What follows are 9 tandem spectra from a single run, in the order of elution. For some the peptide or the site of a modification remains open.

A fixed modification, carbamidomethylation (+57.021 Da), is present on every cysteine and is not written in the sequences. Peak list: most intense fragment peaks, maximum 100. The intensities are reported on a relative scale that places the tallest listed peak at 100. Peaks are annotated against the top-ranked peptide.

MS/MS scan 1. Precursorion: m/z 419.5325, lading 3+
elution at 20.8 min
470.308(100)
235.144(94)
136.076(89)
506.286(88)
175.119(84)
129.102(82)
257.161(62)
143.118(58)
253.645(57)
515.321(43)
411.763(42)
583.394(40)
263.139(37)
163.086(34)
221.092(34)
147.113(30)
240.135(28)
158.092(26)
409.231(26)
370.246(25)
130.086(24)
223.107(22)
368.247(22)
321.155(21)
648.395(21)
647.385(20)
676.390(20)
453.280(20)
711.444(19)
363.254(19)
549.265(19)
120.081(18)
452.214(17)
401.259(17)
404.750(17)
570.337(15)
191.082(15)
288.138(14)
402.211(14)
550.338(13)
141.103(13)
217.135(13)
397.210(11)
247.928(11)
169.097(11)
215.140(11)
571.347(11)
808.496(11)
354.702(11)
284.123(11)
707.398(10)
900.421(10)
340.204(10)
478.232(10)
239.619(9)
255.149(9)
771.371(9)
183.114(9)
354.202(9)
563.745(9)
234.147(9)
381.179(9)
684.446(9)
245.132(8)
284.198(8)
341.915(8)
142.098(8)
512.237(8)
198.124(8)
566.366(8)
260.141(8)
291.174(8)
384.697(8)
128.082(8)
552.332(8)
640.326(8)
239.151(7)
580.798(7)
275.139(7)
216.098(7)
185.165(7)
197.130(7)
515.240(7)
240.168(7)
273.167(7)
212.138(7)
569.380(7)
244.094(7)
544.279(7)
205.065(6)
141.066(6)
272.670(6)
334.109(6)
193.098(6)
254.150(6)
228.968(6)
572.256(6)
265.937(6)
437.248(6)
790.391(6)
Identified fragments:
147.113: y1 +K
234.147: y2 +S
397.210: y3 +Y
512.237: y4 +D
640.326: y5 +K
771.371: y6 +M
900.421: y7 +E
515.240: y8²⁺ +E
572.256: y9²⁺ +N
129.102: y1-H2O
130.086: y1-NH3
563.745: y9-NH3²⁺
136.076: imm(Y)
Candidate sequences:
  LNEEMKDYSK, good, 90%
Calculated monoisotopic mass: 1255.5755 Da; Bonds covered: 9 of 9

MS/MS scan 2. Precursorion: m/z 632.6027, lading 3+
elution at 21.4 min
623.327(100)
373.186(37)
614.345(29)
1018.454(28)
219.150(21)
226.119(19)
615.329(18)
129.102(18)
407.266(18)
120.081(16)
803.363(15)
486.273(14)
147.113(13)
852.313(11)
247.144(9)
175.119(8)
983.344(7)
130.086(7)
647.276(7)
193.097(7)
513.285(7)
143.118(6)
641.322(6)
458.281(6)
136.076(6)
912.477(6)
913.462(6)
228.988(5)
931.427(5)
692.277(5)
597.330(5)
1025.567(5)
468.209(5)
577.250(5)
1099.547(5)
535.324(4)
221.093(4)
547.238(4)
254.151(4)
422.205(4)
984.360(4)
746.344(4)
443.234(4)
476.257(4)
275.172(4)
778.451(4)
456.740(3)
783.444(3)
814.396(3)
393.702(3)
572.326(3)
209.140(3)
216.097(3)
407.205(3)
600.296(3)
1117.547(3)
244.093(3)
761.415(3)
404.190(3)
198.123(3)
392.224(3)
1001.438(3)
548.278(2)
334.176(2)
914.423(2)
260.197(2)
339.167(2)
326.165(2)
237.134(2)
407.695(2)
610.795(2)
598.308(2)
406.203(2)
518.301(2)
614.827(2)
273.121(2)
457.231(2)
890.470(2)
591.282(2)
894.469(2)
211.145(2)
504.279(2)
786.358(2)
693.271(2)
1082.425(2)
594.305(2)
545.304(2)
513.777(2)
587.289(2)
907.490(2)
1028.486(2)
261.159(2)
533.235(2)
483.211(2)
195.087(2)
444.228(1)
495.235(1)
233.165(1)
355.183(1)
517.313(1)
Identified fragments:
175.119: y1 +R
577.250: y5
692.277: y6 +D
852.313: y7 +C
983.344: y8 +M
1082.425: y9 +V
495.235: b5
594.305: b6 +V
326.165: b7²⁺ +G
814.396: b8 +Y
407.695: b8²⁺
913.462: b9 +V
457.231: b9²⁺
136.076: imm(Y)
Candidate sequences:
  GDKGHVGYVMCDNCGAR, good, 90%
Calculated monoisotopic mass: 1894.7873 Da; Bonds covered: 9 of 16

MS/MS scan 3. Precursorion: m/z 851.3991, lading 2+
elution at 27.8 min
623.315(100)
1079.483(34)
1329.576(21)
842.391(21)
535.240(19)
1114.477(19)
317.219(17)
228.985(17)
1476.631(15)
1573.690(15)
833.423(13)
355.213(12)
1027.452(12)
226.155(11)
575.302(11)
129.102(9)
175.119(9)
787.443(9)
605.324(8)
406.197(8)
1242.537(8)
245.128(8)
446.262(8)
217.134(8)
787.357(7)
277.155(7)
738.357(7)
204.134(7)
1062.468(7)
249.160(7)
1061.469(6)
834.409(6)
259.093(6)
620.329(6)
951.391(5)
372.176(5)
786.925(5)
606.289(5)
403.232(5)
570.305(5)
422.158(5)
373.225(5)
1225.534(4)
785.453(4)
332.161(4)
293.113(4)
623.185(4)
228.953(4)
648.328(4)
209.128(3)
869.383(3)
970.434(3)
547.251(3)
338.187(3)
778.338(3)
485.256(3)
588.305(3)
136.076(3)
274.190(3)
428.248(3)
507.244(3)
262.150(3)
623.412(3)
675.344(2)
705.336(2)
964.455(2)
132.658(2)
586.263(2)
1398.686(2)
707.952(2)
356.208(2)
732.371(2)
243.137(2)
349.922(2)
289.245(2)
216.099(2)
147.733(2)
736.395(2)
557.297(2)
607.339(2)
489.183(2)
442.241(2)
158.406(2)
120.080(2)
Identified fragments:
175.119: y1 +R
262.150: y2 +S
623.315: y5 +PYT
869.383: y7 +MD
970.434: y8 +T
1027.452: y9 +G
1114.477: y10 +S
1242.537: y11 +Q
1329.576: y12 +S
1476.631: y13 +F
1573.690: y14 +P
787.357: y14²⁺
226.155: b2 +KP
373.225: b3 +F
588.305: b5 +SQ
675.344: b6 +S
732.371: b7 +G
833.423: b8 +T
964.455: b9 +M
1079.483: b10 +D
245.128: y2-NH3
606.289: y5-NH3
1225.534: y11-NH3
778.338: y14-H2O²⁺
209.128: b2-NH3
355.213: b3-H2O
442.241: b4-H2O
570.305: b5-H2O
1061.469: b10-H2O
1062.468: b10-NH3
842.391: parent-H2O²⁺
216.099: int. SQ
332.161: int. PFS
547.251: int. PFSQS
120.080: imm(F)
136.076: imm(Y)
Candidate sequences:
  KPFSQSGTMDPYTSR, firm, 99%
Calculated monoisotopic mass: 1700.7828 Da; Bonds covered: 12 of 14

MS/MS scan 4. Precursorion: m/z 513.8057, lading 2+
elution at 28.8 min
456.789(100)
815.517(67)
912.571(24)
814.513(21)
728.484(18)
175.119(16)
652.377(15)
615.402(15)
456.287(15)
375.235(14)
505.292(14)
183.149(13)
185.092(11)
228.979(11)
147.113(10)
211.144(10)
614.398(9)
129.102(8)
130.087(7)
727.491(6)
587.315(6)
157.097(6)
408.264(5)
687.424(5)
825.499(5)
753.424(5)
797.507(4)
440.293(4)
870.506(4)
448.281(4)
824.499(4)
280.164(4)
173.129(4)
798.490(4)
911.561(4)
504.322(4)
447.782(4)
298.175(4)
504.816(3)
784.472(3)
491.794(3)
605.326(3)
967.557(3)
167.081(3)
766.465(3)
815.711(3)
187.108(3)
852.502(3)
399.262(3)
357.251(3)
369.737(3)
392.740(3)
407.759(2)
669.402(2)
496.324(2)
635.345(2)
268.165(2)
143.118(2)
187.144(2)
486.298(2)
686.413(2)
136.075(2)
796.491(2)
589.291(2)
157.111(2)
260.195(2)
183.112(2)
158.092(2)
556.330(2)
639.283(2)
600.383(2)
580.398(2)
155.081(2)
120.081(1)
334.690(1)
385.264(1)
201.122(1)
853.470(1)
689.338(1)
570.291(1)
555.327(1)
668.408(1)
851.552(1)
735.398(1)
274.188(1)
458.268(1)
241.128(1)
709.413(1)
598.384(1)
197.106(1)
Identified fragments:
175.119: y1 +R
274.188: y2 +V
375.235: y3 +T
587.315: y5 +PD
870.506: y8 +GII
440.293: b4
652.377: b6 +PD
753.424: b7 +T
852.502: b8 +V
158.092: y1-NH3
570.291: y5-NH3
853.470: y8-NH3
197.106: b2-NH3
635.345: b6-NH3
824.499: a8
505.292: parent-NH3²⁺
Candidate sequences:
  RGIIPDTVR, firm, 99%
Calculated monoisotopic mass: 1025.5982 Da; Bonds covered: 5 of 8
Probable co-eluting peptide: LPSITRPIK, 2+, precursor 512.83. Ions: y1 147.113, b2 211.144, y2 260.195, b3 298.175, y3 357.251, y5 614.398, b6 668.408, y7 814.513, y8 911.561

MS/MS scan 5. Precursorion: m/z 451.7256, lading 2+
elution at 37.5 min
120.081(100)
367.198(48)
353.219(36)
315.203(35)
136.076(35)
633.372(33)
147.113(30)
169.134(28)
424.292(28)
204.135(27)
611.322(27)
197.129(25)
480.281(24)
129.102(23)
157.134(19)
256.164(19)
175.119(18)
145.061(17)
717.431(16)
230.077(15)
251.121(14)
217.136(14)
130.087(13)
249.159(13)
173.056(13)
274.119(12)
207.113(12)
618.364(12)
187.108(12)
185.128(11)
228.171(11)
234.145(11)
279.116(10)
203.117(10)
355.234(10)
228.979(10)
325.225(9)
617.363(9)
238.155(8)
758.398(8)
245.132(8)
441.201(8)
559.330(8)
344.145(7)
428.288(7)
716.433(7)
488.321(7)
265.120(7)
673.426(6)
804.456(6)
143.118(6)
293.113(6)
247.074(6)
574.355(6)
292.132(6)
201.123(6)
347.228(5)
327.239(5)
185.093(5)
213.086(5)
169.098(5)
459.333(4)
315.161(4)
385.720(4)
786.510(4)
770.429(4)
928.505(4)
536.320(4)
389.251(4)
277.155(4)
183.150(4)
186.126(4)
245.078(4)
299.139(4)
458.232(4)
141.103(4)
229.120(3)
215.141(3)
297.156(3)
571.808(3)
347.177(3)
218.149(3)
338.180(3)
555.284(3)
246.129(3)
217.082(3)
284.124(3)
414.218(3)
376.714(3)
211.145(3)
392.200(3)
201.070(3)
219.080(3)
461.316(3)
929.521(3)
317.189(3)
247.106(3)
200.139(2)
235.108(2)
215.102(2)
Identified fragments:
147.113: y1 +K
204.135: y2 +G
367.198: y3 +Y
480.281: y4 +I
611.322: y5 +M
758.398: y6 +F
145.061: b2 +GS
292.132: b3 +F
129.102: y1-H2O
130.087: y1-NH3
186.126: y2-H2O
187.108: y2-NH3
274.119: b3-H2O
392.200: int. FMI
120.081: imm(F)
136.076: imm(Y)
Candidate sequences:
  GSFMIYGK, firm, 99%
Calculated monoisotopic mass: 901.4368 Da; Bonds covered: 6 of 7
Probable co-eluting peptide: DGGIMLPAK, 2+, precursor 451.24. Ions: b2 173.056, y2 218.149, b3 230.077, y3 315.203, y4 428.288, y5 559.330

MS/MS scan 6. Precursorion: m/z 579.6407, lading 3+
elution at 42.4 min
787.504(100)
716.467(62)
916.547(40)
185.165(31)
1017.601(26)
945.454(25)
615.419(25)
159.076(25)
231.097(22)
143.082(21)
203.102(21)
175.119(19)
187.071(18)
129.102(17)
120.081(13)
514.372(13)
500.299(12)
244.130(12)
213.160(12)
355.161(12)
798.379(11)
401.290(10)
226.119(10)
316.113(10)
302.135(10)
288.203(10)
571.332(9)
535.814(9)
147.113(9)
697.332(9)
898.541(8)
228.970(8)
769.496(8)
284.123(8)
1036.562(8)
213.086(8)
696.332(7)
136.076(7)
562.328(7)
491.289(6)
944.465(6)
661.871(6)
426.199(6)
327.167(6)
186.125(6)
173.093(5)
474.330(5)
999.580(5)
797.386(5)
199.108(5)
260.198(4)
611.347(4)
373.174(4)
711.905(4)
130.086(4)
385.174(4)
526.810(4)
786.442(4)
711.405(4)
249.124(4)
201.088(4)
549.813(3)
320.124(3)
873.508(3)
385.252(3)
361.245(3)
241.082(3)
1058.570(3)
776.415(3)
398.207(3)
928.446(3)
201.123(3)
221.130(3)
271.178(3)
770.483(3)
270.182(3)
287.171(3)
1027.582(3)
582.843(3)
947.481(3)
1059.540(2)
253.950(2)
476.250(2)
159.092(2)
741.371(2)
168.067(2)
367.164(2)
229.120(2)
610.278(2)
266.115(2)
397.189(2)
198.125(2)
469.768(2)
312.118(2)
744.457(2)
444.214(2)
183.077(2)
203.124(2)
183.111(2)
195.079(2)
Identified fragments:
147.113: y1 +K
260.198: y2 +L
361.245: y3 +T
474.330: y4 +L
744.457: y7 +NGV
873.508: y8 +E
1036.562: y9 +Y
582.843: y10²⁺ +K
611.347: y11²⁺ +G
661.871: y12²⁺ +T
711.405: y13²⁺ +V
187.071: b2 +DA
316.113: b3 +E
129.102: y1-H2O
130.086: y1-NH3
159.076: a2
136.076: imm(Y)
711.905: y13²⁺ M+1
Candidate sequences:
  DAEVTGKYENGVLTLK, good, 90%
Calculated monoisotopic mass: 1735.8992 Da; Bonds covered: 12 of 15
Probable co-eluting peptide: AATEATTLILR, 2+, precursor 580.34. Ions: b2 143.082, y1 175.119, b3 244.130, y2 288.203, b4 373.174, y3 401.290, y4 514.372, y5 615.419, y6 716.467, y7 787.504, y8 916.547, y9 1017.601

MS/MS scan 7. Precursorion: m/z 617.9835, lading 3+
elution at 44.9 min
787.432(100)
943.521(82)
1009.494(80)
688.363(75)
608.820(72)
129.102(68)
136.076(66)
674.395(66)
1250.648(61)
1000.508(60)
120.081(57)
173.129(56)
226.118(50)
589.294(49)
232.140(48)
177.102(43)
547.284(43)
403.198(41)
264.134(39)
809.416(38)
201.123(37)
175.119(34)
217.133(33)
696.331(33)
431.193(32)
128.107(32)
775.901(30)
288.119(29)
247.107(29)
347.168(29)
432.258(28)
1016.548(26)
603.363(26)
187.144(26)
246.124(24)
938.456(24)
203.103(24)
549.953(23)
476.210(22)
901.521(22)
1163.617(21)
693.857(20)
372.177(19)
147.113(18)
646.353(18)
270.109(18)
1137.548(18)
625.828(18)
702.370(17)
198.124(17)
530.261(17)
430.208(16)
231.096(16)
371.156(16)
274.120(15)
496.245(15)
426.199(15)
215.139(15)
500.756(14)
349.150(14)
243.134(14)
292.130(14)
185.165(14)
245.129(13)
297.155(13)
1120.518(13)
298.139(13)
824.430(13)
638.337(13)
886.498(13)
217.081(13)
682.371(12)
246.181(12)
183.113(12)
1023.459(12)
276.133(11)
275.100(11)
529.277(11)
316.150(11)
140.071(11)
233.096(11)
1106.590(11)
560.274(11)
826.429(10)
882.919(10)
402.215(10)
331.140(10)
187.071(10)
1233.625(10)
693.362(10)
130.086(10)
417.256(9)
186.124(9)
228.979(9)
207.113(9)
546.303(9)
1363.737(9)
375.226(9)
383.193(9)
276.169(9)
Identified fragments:
147.113: y1 +K
432.258: y3 +ER
1000.508: y8
500.756: y8²⁺
638.337: y10²⁺ +FK
702.370: y11²⁺ +Q
775.901: y12²⁺ +F
824.430: y13²⁺ +P
549.953: y13³⁺
129.102: y1-H2O
130.086: y1-NH3
693.362: y11-H2O²⁺
693.857: y11-NH3²⁺
177.102: a2
120.081: imm(F)
Candidate sequences:
  GFPFQFKPQDDLERK, fair, 80%
  GFPFQFKPQDLDERK, speculative, 10%
Probable co-eluting peptide: VTDATISFDNIASVNRK, 3+, precursor 617.66. Ions: b2 201.123, b3 316.150, y3 417.256, y6 674.395, y8 901.521, y9 1016.548, y10 1163.617, y11 1250.648, y12 1363.737

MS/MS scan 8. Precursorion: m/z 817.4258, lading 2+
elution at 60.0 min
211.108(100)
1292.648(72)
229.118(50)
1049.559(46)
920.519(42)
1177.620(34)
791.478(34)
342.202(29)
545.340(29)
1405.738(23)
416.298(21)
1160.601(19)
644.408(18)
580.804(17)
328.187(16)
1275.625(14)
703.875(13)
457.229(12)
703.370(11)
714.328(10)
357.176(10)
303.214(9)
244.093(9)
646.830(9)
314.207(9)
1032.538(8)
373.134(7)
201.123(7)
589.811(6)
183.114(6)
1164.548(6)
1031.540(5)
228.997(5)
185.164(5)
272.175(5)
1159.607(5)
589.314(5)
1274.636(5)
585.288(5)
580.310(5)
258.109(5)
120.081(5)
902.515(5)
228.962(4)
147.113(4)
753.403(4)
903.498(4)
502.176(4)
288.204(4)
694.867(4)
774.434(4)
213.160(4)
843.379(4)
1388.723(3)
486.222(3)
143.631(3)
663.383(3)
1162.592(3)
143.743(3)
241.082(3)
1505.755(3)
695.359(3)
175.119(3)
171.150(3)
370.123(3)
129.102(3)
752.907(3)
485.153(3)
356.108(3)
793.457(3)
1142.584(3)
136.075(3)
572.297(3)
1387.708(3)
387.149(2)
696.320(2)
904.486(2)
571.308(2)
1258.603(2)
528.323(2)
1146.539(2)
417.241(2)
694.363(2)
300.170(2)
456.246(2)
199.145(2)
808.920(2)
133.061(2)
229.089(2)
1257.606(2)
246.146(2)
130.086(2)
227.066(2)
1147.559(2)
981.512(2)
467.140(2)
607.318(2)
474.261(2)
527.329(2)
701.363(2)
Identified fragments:
147.113: y1 +K
303.214: y2 +R
416.298: y3 +L
545.340: y4 +E
644.408: y5 +V
791.478: y6 +F
920.519: y7 +E
1049.559: y8 +E
1177.620: y9 +Q
589.314: y9²⁺
1292.648: y10 +D
646.830: y10²⁺
1405.738: y11 +L
703.370: y11²⁺
752.907: y12²⁺ +V
229.118: b2 +[Acetyl]-SV
342.202: b3 +L
457.229: b4 +D
585.288: b5 +Q
714.328: b6 +E
843.379: b7 +E
129.102: y1-H2O
130.086: y1-NH3
527.329: y4-H2O
902.515: y7-H2O
903.498: y7-NH3
1032.538: y8-NH3
1159.607: y9-H2O
1160.601: y9-NH3
580.310: y9-H2O²⁺
580.804: y9-NH3²⁺
1274.636: y10-H2O
1275.625: y10-NH3
694.363: y11-H2O²⁺
211.108: b2-H2O
696.320: b6-H2O
201.123: a2
314.207: a3
808.920: parent-NH3²⁺
185.164: int. VL-CO
213.160: int. VL
244.093: int. DQ
258.109: int. QE
328.187: int. VLD
357.176: int. LDQ
373.134: int. DQE
387.149: int. QEE
456.246: int. VLDQ
486.222: int. LDQE
502.176: int. DQEE
120.081: imm(F)
589.811: y9²⁺ M+1
703.875: y11²⁺ M+1
753.403: y12²⁺ M+1
Candidate sequences:
  [Acetyl]-SVLDQEEFVELRK, firm, 99%
Calculated monoisotopic mass: 1632.8359 Da; Bonds covered: 12 of 12

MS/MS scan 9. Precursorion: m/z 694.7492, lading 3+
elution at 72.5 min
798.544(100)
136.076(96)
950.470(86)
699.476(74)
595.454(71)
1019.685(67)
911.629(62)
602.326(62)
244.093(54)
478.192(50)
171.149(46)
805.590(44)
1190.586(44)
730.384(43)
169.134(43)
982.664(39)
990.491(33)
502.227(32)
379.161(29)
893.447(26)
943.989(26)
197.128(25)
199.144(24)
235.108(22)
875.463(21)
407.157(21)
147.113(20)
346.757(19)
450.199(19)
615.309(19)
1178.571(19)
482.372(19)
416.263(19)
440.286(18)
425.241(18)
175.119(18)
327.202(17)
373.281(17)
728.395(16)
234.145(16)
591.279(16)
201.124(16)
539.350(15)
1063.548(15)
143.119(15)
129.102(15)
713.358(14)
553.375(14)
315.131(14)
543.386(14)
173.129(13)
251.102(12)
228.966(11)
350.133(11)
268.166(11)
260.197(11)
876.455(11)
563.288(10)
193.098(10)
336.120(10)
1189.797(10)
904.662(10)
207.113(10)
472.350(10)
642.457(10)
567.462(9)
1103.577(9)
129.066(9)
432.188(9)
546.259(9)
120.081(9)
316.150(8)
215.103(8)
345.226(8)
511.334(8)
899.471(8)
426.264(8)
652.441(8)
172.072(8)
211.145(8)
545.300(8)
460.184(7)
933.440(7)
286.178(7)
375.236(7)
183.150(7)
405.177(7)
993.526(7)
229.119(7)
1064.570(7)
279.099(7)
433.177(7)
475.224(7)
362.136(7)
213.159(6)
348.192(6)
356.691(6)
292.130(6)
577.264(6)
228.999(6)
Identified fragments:
175.119: y1 +R
345.226: y3 +GL
416.263: y4 +A
545.300: y5 +E
602.326: y6 +G
730.384: y7 +Q
893.447: y8 +Y
950.470: y9 +G
1063.548: y10 +I
1178.571: y11 +D
904.662: b8
1019.685: b9 +D
1189.797: b11 +IG
713.358: y7-NH3
356.691: y7-H2O²⁺
933.440: y9-NH3
169.134: b3-H2O²⁺
315.131: int. QGE
136.076: imm(Y)
Candidate sequences:
  KLILLPLIDIGYQGEAGLR, firm, 99%
Calculated monoisotopic mass: 2081.2249 Da; Bonds covered: 10 of 18
Probable co-eluting peptide: AGDYAIVGVAVLLK, 2+, precursor 694.91. Ions: b2 129.066, y1 147.113, b3 244.093, y2 260.197, y3 373.281, b4 407.157, y4 472.350, b5 478.192, y5 543.386, b6 591.279, y6 642.457, y7 699.476, y8 798.544, y9 911.629, y10 982.664

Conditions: Experimental condition: organism: Metallosphaera javensis; material: whole cells; treatment: none (host monoculture). Proteins were subjected to digestion with trypsin. Note that the data were acquired on Orbitrap Exploris 480 with HCD fragmentation.